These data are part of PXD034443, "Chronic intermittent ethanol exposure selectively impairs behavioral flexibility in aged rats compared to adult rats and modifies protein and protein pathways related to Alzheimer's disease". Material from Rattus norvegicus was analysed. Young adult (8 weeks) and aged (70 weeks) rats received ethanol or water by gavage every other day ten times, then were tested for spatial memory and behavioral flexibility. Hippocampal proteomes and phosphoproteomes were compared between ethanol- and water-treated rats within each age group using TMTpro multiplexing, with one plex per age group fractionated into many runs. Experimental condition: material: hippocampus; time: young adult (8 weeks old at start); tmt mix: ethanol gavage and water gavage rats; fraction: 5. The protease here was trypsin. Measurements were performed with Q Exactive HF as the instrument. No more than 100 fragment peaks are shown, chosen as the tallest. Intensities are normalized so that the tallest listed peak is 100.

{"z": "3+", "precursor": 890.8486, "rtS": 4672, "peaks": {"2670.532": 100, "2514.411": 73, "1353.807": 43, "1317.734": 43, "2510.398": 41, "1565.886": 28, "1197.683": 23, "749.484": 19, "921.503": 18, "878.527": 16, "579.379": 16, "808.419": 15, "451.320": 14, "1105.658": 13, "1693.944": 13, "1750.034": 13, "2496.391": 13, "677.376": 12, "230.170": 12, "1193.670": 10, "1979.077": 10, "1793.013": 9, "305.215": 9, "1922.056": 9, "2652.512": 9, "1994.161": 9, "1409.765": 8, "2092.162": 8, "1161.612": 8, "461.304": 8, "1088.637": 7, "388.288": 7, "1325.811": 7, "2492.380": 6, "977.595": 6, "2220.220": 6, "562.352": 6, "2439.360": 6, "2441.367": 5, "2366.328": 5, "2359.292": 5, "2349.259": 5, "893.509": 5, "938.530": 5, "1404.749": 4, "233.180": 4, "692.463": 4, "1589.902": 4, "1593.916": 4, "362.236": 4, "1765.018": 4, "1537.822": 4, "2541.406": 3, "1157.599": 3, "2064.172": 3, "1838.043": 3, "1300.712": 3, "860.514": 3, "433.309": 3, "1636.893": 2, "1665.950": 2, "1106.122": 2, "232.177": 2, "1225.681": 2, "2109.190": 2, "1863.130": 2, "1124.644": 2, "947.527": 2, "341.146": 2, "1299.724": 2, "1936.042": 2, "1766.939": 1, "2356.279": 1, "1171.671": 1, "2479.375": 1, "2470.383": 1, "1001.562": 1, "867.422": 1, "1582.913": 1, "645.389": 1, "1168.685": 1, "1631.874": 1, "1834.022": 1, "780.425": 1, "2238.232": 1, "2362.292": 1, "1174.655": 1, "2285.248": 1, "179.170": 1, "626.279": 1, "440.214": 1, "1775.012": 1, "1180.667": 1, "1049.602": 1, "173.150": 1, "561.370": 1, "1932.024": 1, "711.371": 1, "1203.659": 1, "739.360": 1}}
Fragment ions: y1 +K[TMTpro] 451.320; y2 +Q 579.379; y3 +I 692.463; y4 +G 749.484; y5 +E 878.527; y6 +V 977.595; y7 +Q 1105.658; y9 +PD 1317.734; y10 +K[TMTpro] 1750.034; y11 +I 1863.130; y12 +M 1994.161; y13 +D 2109.190; b1 +[TMTpro]-G 362.236; b2 +V 461.304; b3 +T 562.352; b4 +D 677.376; b5 +M 808.419; b6 +I 921.503; b7 +K[TMTpro] 1353.807; b9 +PD 1565.886; b10 +Q 1693.944; b11 +V 1793.013; b12 +E 1922.056; b13 +G 1979.077; b14 +I 2092.162; b15 +Q 2220.220; y2-H2O 561.370; y5-H2O 860.514; y7-NH3 1088.637; y8-NH3 1203.659; y9-H2O 1299.724; y9-NH3 1300.712; b11-H2O 1775.012; a2 433.309; a5 780.425; a6 893.509; a7 1325.811; a10 1665.950; a11 1765.018; a14 2064.172; p 2670.532; internal-PDQ 341.146; internal-PDQV 440.214; internal-PDQVEG 626.279; internal-K[TMTpro]PD 645.389; whole tag 305.215
Interpretation: [TMTpro]-GVTDMIK[TMTpro]PDQVEGIQK[TMTpro] - very high, 99%
Mods: a TMTpro tag on the N-terminus, a TMTpro tag on K7 and a TMTpro tag on K16; Elemental formula: C99[13C]21H203N23[15N]6O35S; Bond coverage: 14 of 15; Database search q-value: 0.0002; From protein: Kinectin 1 (Ktn1, A0A8I6A4W2); Location: 252-267; Taxon: Rattus norvegicus; Measured neutral mass: 2669.524 Da